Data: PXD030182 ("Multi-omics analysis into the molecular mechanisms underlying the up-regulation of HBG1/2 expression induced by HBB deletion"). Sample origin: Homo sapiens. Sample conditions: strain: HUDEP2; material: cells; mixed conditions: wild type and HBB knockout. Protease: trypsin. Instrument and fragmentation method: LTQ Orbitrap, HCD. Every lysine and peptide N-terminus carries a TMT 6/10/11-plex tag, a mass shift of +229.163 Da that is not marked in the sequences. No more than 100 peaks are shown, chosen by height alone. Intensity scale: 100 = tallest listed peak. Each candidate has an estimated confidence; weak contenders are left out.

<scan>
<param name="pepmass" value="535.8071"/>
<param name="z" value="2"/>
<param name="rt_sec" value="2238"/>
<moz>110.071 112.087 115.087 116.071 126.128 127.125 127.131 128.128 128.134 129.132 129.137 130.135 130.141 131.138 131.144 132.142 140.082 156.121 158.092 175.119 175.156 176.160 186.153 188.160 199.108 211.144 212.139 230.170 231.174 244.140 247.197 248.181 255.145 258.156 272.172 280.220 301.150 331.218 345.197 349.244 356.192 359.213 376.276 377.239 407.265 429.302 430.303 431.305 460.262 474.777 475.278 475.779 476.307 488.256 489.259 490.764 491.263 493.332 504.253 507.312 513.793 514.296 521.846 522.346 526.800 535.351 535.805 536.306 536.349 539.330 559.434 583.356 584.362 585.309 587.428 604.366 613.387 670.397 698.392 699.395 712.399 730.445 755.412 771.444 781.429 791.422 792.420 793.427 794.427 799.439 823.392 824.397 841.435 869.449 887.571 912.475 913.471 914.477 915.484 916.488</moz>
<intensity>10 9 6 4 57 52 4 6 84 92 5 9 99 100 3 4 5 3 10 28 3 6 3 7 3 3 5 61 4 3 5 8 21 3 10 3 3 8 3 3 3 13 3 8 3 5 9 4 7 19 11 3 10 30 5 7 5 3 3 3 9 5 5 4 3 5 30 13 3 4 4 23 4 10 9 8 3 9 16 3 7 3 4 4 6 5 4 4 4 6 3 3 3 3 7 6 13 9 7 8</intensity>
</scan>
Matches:
1) EEPLTPR (confidence 0.99)
Calculated monoisotopic mass: 1069.5971 Da | Mass error: +2.4 ppm | Backbone bonds with an ion: 6 of 6 | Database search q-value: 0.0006 | Source protein: Phosphatidylinositol 3,4,5-trisphosphate 5-phosphatase 2 (INPPL1, O15357) | Species: Homo sapiens | Neutral mass: 1069.600 Da
Fragment ions: tag reporter at 131.138, tag reporter at 130.141, tag reporter at 129.132, tag reporter at 128.134, cleaved tag at 230.170, tag reporter at 126.128, tag reporter at 127.125, prec++ at 535.805, b2+ at 488.256, y1+ at 175.119, y5+ at 583.356, y2-NH3+ at 255.145, b4+ at 698.392, prec++ iso1 at 536.306, b1+ at 359.213, y2+ at 272.172, y1-NH3+ at 158.092, b3+ at 585.309, a4+ at 670.397, immonium R-NH3 at 112.087, tag reporter at 130.135, a1+ at 331.218, a2+ at 460.262, y6+ at 712.399, tag reporter at 128.128, b5+ at 799.439, b5-H2O+ at 781.429, b2+ iso1 at 489.259, tag reporter at 129.137, tag reporter at 127.131, tag reporter iso1 at 132.142, cleaved tag iso1 at 231.174, y5+ iso1 at 584.362, a5+ at 771.444, y3-NH3+ at 356.192, b4+ iso1 at 699.395, prec-H2O++ at 526.800, tag reporter at 131.144